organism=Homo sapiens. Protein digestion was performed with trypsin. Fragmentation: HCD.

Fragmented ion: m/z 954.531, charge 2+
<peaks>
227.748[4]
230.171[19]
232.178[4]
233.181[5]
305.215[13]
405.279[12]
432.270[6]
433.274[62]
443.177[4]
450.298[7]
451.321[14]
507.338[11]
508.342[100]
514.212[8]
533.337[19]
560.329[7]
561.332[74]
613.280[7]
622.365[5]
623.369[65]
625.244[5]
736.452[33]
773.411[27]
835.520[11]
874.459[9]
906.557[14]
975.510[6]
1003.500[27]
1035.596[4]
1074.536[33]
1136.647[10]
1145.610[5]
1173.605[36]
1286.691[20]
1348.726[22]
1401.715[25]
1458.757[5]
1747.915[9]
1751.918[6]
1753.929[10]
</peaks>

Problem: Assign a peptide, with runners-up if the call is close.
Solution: [TMTpro]-QQPDTEAVLNGK[TMTpro] (good, 90%)

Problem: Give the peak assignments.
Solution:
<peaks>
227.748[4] ?
230.171[19] ?
232.178[4] ?
233.181[5] ?
305.215[13] intact tag
405.279[12] a1
432.270[6] ?
433.274[62] b1
443.177[4] internal-PDTE
450.298[7] ?
451.321[14] y1
507.338[11] ?
508.342[100] y2
514.212[8] internal-PDTEA
533.337[19] a2
560.329[7] ?
561.332[74] b2
613.280[7] internal-PDTEAV
622.365[5] ?
623.369[65] ?
625.244[5] ?
736.452[33] ?
773.411[27] b4
835.520[11] ?
874.459[9] b5
906.557[14] ?
975.510[6] a6
1003.500[27] b6
1035.596[4] ?
1074.536[33] b7
1136.647[10] ?
1145.610[5] a8
1173.605[36] b8
1286.691[20] b9
1348.726[22] ?
1401.715[25] ?
1458.757[5] ?
1747.915[9] ?
1751.918[6] ?
1753.929[10] ?
</peaks>

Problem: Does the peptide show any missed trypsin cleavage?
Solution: No missed cleavages.

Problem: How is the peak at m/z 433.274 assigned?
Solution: m/z 433.274 is due to b1, that is, the first residue (Q), charge 1+.